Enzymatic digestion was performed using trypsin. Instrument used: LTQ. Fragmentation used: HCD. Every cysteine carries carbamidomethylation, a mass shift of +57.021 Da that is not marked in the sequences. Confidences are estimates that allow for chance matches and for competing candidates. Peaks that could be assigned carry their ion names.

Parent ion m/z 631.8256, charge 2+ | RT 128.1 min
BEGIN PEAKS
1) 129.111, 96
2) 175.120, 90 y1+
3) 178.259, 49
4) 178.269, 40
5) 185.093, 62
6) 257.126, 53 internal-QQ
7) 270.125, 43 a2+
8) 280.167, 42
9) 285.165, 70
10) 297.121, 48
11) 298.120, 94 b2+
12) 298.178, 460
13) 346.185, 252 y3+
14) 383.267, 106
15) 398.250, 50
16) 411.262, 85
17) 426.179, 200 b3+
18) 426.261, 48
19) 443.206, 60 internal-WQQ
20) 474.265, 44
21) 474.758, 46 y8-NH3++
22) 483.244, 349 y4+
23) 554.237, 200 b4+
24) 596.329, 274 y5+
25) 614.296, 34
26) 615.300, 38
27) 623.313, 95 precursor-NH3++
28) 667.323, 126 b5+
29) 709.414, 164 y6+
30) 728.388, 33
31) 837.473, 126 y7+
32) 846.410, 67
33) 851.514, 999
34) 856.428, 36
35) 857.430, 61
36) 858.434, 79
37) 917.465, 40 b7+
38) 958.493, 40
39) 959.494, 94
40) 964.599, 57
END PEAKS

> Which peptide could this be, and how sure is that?
[-17.0265]-QWQQLLHGNR, 99%
Likely interfering peptide: SPLIPNGPLVVR, charge 2, m/z 631.39; its peaks: b2+ 185.093, b3+ 298.178, b4+ 411.262, y8+ 851.514, y9+ 964.599